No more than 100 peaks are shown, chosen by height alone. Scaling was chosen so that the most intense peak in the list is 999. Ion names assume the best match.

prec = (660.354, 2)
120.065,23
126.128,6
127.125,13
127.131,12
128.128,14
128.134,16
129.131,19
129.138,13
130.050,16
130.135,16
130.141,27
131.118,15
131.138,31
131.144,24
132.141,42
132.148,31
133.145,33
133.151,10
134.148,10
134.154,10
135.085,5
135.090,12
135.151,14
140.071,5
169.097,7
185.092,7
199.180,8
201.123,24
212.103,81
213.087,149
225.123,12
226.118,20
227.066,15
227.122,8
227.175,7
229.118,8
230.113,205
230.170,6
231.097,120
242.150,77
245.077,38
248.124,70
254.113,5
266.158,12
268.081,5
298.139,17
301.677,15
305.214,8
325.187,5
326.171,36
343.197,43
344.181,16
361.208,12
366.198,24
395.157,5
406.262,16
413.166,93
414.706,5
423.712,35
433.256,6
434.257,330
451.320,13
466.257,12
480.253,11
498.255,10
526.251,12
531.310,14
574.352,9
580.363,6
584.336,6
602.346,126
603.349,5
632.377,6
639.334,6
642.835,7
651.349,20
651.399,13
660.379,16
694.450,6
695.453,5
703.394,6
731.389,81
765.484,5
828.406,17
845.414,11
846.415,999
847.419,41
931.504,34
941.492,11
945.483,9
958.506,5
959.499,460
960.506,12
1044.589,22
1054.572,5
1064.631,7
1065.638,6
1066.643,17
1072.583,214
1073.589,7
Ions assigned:
120.065  y1
248.124  y2
361.208  y3
434.257  b1
531.310  b2
602.346  b3
731.389  b4
846.415  b5
959.499  b6
1072.583  b7
230.113  y2-H2O
231.097  y2-NH3
343.197  y3-H2O
344.181  y3-NH3
584.336  b3-H2O
828.406  b5-H2O
941.492  b6-H2O
1054.572  b7-H2O
406.262  a1
574.352  a3
703.394  a4
931.504  a6
1044.589  a7
651.349  p-H2O++
169.097  internal PA
199.180  internal IL-CO
201.123  internal DI-CO
227.066  internal ED-H2O
227.175  internal IL
229.118  internal DI
242.150  internal LQ
245.077  internal ED
298.139  internal PAE
413.166  internal PAED
526.251  internal PAEDI
639.334  internal PAEDIL
305.214  whole tag
126.128  reporter ion
127.125  reporter ion
127.131  reporter ion
128.128  reporter ion
128.134  reporter ion
129.131  reporter ion
129.138  reporter ion
130.135  reporter ion
130.141  reporter ion
131.138  reporter ion
131.144  reporter ion
132.141  reporter ion
132.148  reporter ion
133.145  reporter ion
133.151  reporter ion
134.148  reporter ion
134.154  reporter ion
135.151  reporter ion
603.349  b3 iso1
847.419  b5 iso1
960.506  b6 iso1
1073.589  b7 iso1
Best match: [+304.2071]-EPAEDILQT 0.99
Modifications: a TMTpro tag on the N-terminus; Formula: C51[13C]7H95N11[15N]2O21; Explained intensity: 85%; Backbone bonds with an ion: 8 of 8; Measured neutral mass: 1318.693 Da; Stretches of unproven order: none

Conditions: The biological material was derived from Mus musculus. Sample details: extract: streptavidin-enriched biotinylated proteins; fraction: fraction 1. Digestion enzyme: trypsin. The method of fragmentation was HCD.